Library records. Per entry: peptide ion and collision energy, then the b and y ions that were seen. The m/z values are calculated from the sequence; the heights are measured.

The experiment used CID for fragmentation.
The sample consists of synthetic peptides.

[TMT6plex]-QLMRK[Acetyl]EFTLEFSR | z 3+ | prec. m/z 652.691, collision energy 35
205.113 | 3% = y(3)^2
262.151 | 28% = y(2)
326.177 | 20% = y(5)^2
358.229 | 9% = b(1)
376.701 | 85% = y(6)^2
379.731 | 7% = b(4)^2
409.219 | 25% = y(3)
450.235 | 12% = y(7)^2
464.784 | 7% = b(5)^2
471.313 | 9% = b(2)
514.756 | 10% = y(8)^2
529.305 | 29% = b(6)^2
538.262 | 19% = y(4)
599.809 | 19% = y(9)^2
602.353 | 54% = b(3)
653.363 | 2% = b(8)^2
677.859 | 85% = y(10)^2
709.905 | 14% = b(9)^2
743.380 | 28% = y(11)^2
752.394 | 22% = y(6)
758.454 | 11% = b(4)
774.426 | 78% = b(10)^2
799.922 | 31% = y(12)^2
847.961 | 90% = b(11)^2
891.477 | 40% = b(12)^2
899.462 | 100% = y(7)
928.560 | 5% = b(5)
1028.505 | 6% = y(8)
1057.603 | 4% = b(6)
1198.610 | 5% = y(9)
1204.671 | 1% = b(7)
1354.711 | 2% = y(10)
1547.845 | 1% = b(10)

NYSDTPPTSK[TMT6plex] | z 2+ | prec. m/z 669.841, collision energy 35
278.114 | 8% = b(2)
365.146 | 2% = b(3)
376.276 | 10% = y(1)
379.734 | 33% = y(5)^2
430.258 | 2% = y(6)^2
463.308 | 5% = y(2)
480.173 | 8% = b(4)
487.771 | 2% = y(7)^2
531.287 | 9% = y(8)^2
564.355 | 12% = y(3)
581.220 | 53% = b(5)
612.819 | 7% = y(9)^2
758.461 | 100% = y(5)
859.509 | 9% = y(6)
876.373 | 2% = b(8)
963.405 | 4% = b(9)
974.536 | 5% = y(7)
1061.568 | 9% = y(8)

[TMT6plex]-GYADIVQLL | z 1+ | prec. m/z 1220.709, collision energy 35
450.255 | 4% = b(2)
521.292 | 6% = b(3)
636.319 | 86% = b(4)
749.403 | 51% = b(5)
848.472 | 66% = b(6)
976.530 | 100% = b(7)
1089.614 | 100% = b(8)

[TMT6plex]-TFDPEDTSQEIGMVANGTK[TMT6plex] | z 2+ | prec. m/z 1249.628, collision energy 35
376.276 | 3% = y(1)
477.323 | 2% = y(2)
478.286 | 6% = b(2)
534.345 | 7% = y(3)
593.313 | 100% = b(3)
648.388 | 10% = y(4)
690.366 | 1% = b(4)
719.425 | 15% = y(5)
818.493 | 8% = y(6)
819.409 | 9% = b(5)
934.436 | 38% = b(6)
949.534 | 4% = y(7)
953.475 | 2% = y(16)^2
1006.555 | 25% = y(8)
1035.483 | 4% = b(7)
1119.639 | 12% = y(9)
1122.515 | 2% = b(8)
1376.740 | 5% = y(11)
1379.616 | 12% = b(10)
1463.773 | 3% = y(12)
1492.700 | 12% = b(11)
1549.722 | 3% = b(12)
1564.820 | 29% = y(13)
1679.847 | 6% = y(14)
1680.762 | 6% = b(13)
1779.831 | 8% = b(14)
1850.868 | 4% = b(15)
1905.943 | 55% = y(16)
1964.911 | 2% = b(16)

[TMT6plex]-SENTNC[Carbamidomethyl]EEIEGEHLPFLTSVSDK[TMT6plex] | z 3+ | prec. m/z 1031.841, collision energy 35
376.276 | 15% = y(1)
433.245 | 1% = y(6)^2
446.245 | 2% = b(2)
489.787 | 1% = y(7)^2
491.303 | 4% = y(2)
560.288 | 3% = b(3)
578.335 | 6% = y(3)
611.848 | 2% = y(9)^2
661.335 | 2% = b(4)
668.390 | 2% = y(10)^2
677.403 | 6% = y(4)
736.919 | 3% = y(11)^2
764.435 | 8% = y(5)
775.378 | 4% = b(5)
801.440 | 3% = y(12)^2
829.951 | 4% = y(13)^2
865.483 | 27% = y(6)
879.876 | 88% = b(13)^2
894.472 | 3% = y(14)^2
935.409 | 6% = b(6)
936.418 | 57% = b(14)^2
951.015 | 4% = y(15)^2
978.567 | 11% = y(7)
984.944 | 3% = b(15)^2
1015.536 | 4% = y(16)^2
1058.478 | 6% = b(16)^2
1064.452 | 6% = b(7)
1080.057 | 1% = y(17)^2
1115.020 | 4% = b(17)^2
1125.635 | 4% = y(8)
1160.072 | 1% = y(18)^2
1165.544 | 3% = b(18)^2
1193.494 | 12% = b(8)
1209.060 | 3% = b(19)^2
1222.688 | 100% = y(9)
1258.594 | 4% = b(20)^2
1302.110 | 1% = b(21)^2
1306.578 | 10% = b(9)
1324.639 | 2% = y(21)^2
1335.772 | 9% = y(10)
1359.624 | 13% = b(22)^2
1435.621 | 11% = b(10)
1472.831 | 2% = y(11)
1492.642 | 3% = b(11)
1621.685 | 18% = b(12)
1658.895 | 1% = y(13)
1758.744 | 1% = b(13)
1871.828 | 2% = b(14)

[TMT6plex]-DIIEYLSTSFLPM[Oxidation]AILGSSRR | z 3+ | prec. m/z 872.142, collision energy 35
608.845 | 50% = y(11)^2
700.408 | 100% = b(4)
958.009 | 50% = y(17)^2
1022.530 | 50% = y(18)^2
1103.599 | 50% = y(10)
1220.653 | 50% = b(20)^2

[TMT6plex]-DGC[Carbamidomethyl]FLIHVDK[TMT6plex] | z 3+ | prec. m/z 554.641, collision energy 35
345.197 | 26% = b(1)
364.219 | 65% = y(4)^2
376.276 | 47% = y(1)
420.761 | 7% = y(5)^2
477.303 | 3% = y(6)^2
491.303 | 100% = y(2)
536.776 | 58% = b(7)^2
562.249 | 8% = b(3)
586.310 | 35% = b(8)^2
590.371 | 97% = y(3)
630.852 | 1% = y(8)^2
643.824 | 15% = b(9)^2
659.363 | 41% = y(9)^2
709.318 | 29% = b(4)
727.430 | 48% = y(4)
822.402 | 48% = b(5)
840.514 | 7% = y(5)
935.486 | 75% = b(6)
953.598 | 1% = y(6)

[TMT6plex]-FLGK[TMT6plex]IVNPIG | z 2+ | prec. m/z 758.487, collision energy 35
286.176 | 4% = y(3)
377.239 | 7% = b(1)
400.219 | 3% = y(4)
490.323 | 5% = b(2)
509.347 | 13% = b(5)^2
547.344 | 1% = b(3)
558.881 | 30% = b(6)^2
570.371 | 1% = y(9)^2
615.902 | 100% = b(7)^2
664.429 | 20% = b(8)^2
720.971 | 55% = b(9)^2
904.602 | 2% = b(4)
969.629 | 1% = y(7)
1017.686 | 4% = b(5)
1026.651 | 7% = y(8)
1116.755 | 10% = b(6)
1139.735 | 7% = y(9)
1230.797 | 13% = b(7)